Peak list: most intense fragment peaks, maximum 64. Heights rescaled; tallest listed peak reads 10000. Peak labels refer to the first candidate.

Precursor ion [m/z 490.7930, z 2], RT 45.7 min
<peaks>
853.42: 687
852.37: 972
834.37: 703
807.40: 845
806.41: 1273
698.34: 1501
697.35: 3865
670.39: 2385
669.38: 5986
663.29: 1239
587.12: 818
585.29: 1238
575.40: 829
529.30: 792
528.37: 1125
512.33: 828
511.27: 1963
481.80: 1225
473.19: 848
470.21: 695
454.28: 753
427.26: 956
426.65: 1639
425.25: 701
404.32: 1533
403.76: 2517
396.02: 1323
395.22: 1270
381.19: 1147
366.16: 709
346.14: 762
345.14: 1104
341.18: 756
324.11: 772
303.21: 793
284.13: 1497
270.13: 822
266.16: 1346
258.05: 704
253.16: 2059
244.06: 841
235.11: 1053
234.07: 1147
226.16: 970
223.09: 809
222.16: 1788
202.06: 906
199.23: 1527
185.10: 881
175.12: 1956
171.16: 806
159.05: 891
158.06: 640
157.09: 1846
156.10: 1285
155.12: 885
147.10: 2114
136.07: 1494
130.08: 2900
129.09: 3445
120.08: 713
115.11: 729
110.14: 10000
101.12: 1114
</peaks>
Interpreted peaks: y1 147.10 | y2 284.13 | y3 470.21 | b2 270.13 | b4 454.28 | b5 511.27 | b6 697.35 | b7 834.37 | y1-H2O 129.09 | y2-H2O 266.16 | b2-NH3 253.16 | b3-NH3 366.16 | a6 669.38 | precursor-H2O 2+ 481.80 | Imm-H 110.14 | Imm-W 159.05 | b5 isotope 512.33 | b6 isotope 698.34
Top candidate: LRLAGWHK
Conf.: almost certain
Modified residues: none; Calculated mass: 979.5716 Da; Precursor error: -0.1 ppm

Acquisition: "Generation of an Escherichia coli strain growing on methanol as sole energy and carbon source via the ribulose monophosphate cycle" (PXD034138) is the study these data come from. Source species: Escherichia coli. Conditions of this sample: material: cells. The proteins had been digested by trypsin. Mass spectrometer used: Orbitrap Fusion Lumos. The fragment scans are low resolution (about ±0.5 m/z).